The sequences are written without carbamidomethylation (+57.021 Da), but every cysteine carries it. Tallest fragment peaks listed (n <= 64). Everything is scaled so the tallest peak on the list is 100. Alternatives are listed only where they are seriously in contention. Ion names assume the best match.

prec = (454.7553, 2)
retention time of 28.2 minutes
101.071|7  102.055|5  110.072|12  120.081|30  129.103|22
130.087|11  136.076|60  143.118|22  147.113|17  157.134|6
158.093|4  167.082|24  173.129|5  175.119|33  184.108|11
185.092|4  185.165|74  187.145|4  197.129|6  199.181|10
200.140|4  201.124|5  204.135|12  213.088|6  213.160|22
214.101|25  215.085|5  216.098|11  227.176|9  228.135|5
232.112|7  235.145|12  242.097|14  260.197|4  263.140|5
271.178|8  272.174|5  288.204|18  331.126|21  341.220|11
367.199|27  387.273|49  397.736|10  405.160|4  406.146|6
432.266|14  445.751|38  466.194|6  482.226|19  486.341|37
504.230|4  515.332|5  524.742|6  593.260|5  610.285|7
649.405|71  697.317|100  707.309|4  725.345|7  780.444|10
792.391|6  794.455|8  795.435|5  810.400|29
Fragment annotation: 175.12 y1+ +R, 288.20 y2+ +L, 387.27 y3+ +V, 486.34 y4+ +V, 649.41 y5+ +Y, 780.44 y6+ +M, 158.09 y1-NH3+, 271.18 y2-NH3+, 242.10 b2-H2O+, 405.16 b3-H2O+, 406.15 b3-NH3+, 504.23 b4-H2O+, 101.07 a1+, 232.11 a2+, 445.75 precursor-H2O++, 136.08 immonium Y
Putative peptide: QMYVVLR (confidence 99%)
Modifications: none
Formula: C41H69N11O10S
Monoisotopic mass: 907.4950 Da
Error: +1.2 ppm
Cleavages seen: 6 of 6
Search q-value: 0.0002
From protein: Rho GTPase-activating protein 21 (ARHGAP21, Q5T5U3)
Species: Homo sapiens
Neutral mass: 907.496 Da
Stretches of unproven order: none

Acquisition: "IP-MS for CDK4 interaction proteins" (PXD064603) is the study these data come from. Biological source: Homo sapiens. Conditions of this sample: strain: HEK-293T; material: cells; genotype: Flag-CDK4 overexpression; treatment: anti-Flag immunoprecipitation; time: 48 h after transfection; extract: Flag M2-agarose pull-down, SDS-PAGE. Enzyme: trypsin. Instrument: Orbitrap Fusion Lumos, HCD.